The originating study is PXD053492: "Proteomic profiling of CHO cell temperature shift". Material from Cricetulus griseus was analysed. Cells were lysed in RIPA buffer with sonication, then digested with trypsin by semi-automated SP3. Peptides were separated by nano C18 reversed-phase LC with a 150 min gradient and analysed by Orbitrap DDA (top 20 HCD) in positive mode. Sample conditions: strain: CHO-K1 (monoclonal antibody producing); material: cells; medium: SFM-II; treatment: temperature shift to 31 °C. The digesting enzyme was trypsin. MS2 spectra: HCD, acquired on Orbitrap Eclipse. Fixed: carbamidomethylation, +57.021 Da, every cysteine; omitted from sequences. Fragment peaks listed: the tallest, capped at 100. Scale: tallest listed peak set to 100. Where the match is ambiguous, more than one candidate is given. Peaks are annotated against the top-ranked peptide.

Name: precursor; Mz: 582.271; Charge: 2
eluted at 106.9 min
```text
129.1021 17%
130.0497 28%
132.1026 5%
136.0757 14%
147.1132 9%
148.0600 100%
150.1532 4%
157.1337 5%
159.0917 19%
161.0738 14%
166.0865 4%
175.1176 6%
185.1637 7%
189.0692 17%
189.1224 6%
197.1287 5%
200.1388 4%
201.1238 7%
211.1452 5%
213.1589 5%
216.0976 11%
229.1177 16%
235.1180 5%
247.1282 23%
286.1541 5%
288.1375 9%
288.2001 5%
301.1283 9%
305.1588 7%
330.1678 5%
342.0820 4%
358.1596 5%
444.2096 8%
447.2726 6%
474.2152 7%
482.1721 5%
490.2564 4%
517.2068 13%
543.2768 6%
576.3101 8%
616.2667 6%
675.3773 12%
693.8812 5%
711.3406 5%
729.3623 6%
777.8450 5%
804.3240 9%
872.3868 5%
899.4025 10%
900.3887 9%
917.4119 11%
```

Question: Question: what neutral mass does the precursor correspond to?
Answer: Take the m/z, subtract 1.00728, multiply what remains by 2, and you get 1162.527 Da.

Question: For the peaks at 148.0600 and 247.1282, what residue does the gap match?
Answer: A gap of 99.0682 fits valine (V), residue mass 99.0684.

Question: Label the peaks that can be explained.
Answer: 148.06: y1 +E, 247.13: y2 +V, 189.07: b2 +GM, 288.14: b3 +V, 474.22: b4 +W, 804.32: b7 +NTD, 917.41: b8 +L, 130.05: y1-18, 229.12: y2-18, 899.40: b8-18, 900.39: b8-17, 161.07: a2, 185.16: int. LV-28, 213.16: int. LV, 216.10: int. NT, 286.15: int. VW, 301.13: int. WN, 330.17: int. TDL, 444.21: int. NTDL, 159.09: imm. W

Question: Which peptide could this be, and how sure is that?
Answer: GMVWNTDLVE
Match probability: 0.99